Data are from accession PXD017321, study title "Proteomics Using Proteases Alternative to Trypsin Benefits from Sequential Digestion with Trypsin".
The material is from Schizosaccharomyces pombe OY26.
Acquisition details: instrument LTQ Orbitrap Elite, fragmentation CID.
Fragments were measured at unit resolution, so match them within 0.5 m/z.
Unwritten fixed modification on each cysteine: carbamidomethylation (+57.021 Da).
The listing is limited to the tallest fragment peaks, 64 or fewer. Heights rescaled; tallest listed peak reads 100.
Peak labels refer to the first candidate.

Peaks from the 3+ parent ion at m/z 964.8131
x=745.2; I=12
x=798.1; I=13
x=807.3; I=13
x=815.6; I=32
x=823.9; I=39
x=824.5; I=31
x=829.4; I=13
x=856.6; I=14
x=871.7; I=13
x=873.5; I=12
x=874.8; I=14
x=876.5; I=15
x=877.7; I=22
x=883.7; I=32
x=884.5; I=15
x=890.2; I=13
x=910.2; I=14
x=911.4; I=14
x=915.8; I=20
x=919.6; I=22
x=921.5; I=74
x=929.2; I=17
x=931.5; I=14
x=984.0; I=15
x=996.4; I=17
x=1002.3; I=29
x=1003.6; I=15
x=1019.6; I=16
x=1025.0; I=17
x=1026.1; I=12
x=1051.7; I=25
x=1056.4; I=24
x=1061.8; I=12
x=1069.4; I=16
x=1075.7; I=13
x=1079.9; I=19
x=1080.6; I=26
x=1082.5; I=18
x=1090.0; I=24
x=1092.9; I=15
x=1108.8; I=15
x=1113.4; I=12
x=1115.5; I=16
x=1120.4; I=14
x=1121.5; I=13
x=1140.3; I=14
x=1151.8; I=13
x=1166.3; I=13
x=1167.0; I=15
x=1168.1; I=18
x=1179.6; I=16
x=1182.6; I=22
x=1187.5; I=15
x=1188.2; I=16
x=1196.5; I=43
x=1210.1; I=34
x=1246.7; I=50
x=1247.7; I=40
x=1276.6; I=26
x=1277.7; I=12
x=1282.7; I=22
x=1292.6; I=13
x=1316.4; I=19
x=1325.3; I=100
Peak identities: 1246.7 = y_10+, 745.2 = y_12++, 1182.6 = y_19++, 1056.4 = b_9+, 1276.6 = b_11+, 823.9 = b_14++, 1082.5 = b_18++, 1196.5 = b_20++, 883.7 = b_22+++, 921.5 = b_23+++, 1247.7 = y_10+ iso1, 1277.7 = b_11+ iso1
Possible sequences:
#1 DTIAQWRNAGYQNQPEYQNLKELL | moderate, 80%
Precursor neutral mass: 2891.417 Da